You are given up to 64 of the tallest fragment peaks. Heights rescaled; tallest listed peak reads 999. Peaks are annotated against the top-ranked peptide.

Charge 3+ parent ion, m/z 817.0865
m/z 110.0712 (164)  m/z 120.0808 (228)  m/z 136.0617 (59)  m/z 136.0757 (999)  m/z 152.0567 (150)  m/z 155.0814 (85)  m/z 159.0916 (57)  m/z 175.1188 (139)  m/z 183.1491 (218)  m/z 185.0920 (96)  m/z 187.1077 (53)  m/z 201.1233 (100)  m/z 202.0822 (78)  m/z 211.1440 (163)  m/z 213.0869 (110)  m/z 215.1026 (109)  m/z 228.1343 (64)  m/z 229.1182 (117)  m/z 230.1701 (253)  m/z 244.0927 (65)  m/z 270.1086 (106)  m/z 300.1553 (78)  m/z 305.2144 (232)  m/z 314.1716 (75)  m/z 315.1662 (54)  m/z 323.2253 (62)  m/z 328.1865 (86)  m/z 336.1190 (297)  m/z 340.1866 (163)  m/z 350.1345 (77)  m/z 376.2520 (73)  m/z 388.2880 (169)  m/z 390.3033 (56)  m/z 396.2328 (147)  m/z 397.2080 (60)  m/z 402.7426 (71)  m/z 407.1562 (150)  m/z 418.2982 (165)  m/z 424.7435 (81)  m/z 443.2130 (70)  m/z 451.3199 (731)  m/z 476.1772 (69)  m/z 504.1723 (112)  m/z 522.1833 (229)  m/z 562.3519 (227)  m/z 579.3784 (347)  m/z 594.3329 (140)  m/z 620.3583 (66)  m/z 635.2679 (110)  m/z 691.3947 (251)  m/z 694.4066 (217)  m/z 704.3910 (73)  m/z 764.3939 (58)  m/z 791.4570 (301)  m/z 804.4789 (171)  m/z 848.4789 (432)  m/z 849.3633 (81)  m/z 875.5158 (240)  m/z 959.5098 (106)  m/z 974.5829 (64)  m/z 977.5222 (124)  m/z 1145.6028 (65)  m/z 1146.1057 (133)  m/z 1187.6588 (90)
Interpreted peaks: 451.3199 is y1, 579.3784 is y2, 694.4066 is y3, 791.4570 is y4, 396.2328 is y4^2, 848.4789 is y5, 424.7435 is y5^2, 977.5222 is y6, 1187.6588 is y8, 594.3329 is y8^2, 336.1190 is b3, 407.1562 is b4, 522.1833 is b5, 635.2679 is b6, 849.3633 is b8, 562.3519 is y2-17, 959.5098 is y6-18, 504.1723 is b5-18, 155.0814 is int(GP), 183.1491 is int(PL-28), 185.0920 is int(SP), 187.1077 is int(VD-28), 201.1233 is int(DI-28), 202.0822 is int(NS), 211.1440 is int(PL), 213.0869 is int(PD), 215.1026 is int(VD), 228.1343 is int(LN), 229.1182 is int(DI), 244.0927 is int(DQ), 270.1086 is int(GPD), 300.1553 is int(ADI), 314.1716 is int(VDV), 315.1662 is int(LNS), 328.1865 is int(DIV), 340.1866 is int(PLE), 350.1345 is int(YAD), 397.2080 is int(PLEG), 443.2130 is int(DIVD), 136.0757 is immonium Y, 305.2144 is tag ion
Best hit: DGYADIVDVLNSPLEGPDQK(+304.21) (prob. 99%)
Chemical formula: C101[13C]7H170N24[15N]2O38
Monoisotopic mass: 2448.2345 Da
Mass error: +1.3 ppm
Matched intensity: 72%
Bonds covered: 12 of 19

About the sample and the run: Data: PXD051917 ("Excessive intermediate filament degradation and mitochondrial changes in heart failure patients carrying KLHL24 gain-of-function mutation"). Organism of origin: Homo sapiens. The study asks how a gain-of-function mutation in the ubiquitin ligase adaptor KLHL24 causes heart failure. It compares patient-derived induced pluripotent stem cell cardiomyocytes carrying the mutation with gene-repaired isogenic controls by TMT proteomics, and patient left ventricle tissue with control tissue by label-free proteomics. The digestion used trypsin. Acquisition: HCD on Orbitrap Exploris 480.